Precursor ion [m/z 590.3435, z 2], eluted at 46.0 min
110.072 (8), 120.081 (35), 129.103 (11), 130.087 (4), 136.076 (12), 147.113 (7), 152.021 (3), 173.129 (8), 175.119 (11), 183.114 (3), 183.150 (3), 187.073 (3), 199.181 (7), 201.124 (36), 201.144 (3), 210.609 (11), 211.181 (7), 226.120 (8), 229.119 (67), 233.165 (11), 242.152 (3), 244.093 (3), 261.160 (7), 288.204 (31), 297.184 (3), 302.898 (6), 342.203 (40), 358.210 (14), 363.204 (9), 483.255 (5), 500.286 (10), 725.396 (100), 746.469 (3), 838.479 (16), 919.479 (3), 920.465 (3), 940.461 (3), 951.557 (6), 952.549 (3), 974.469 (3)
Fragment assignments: 175.119 (y1); 288.204 (y2); 500.286 (y4); 725.396 (y6); 363.204 (y6++); 838.479 (y7); 951.557 (y8); 229.119 (b2); 342.203 (b3); 483.255 (y4-NH3); 201.124 (a2); 226.120 (int. PQ)
Best candidate: DLLLPQPDLR
Estimated probability: 0.99
Modified residues: none
Chemical formula: C53H90N14O16
Matched intensity: 64%
Cleavages seen: 6 of 9
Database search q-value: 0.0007
Protein's organism: Homo sapiens
Precursor neutral mass: 1178.672 Da

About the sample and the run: Sample from Homo sapiens. Digestion was done with trypsin. MS instrument: Orbitrap Fusion Lumos | fragmentation: HCD.